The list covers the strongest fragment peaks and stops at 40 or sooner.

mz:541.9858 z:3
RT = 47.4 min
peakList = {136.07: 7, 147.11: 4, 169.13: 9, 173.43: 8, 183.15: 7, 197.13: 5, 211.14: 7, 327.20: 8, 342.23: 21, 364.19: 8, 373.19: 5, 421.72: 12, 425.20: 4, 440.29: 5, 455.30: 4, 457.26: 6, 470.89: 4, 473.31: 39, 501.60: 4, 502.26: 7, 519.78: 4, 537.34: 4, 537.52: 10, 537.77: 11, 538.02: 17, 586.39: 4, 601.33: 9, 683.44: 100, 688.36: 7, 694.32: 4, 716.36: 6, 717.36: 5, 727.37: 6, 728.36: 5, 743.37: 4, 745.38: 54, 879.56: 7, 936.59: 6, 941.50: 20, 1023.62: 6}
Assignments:
147.11	y1
169.13	internal PV-CO
183.15	internal PL-CO
197.13	internal PV
211.14	internal PL
327.20	internal PTK
342.23	y6 2+
364.19	b8-H2O 2+
373.19	b8 2+
421.72	b9 2+
440.29	y8 2+
455.30	y4-H2O
473.31	y4
502.26	b5
519.78	b11 2+
537.34	internal PLPTK
586.39	y5
601.33	b6
683.44	y6
688.36	b7
727.37	b8-H2O
728.36	b8-NH3
745.38	b8
879.56	y8
936.59	y9
941.50	b10
1023.62	y10
Ranked matches:
- KTGSQVSGPVPLPTKK (near certain)
Chemical formula: C72H126N20O22 | Precursor error: +0.0 ppm | Bonds covered: 9 of 15

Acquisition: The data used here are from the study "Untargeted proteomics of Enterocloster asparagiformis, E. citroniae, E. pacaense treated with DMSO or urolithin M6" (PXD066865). Digestion was done with trypsin. Instrument: Orbitrap Fusion.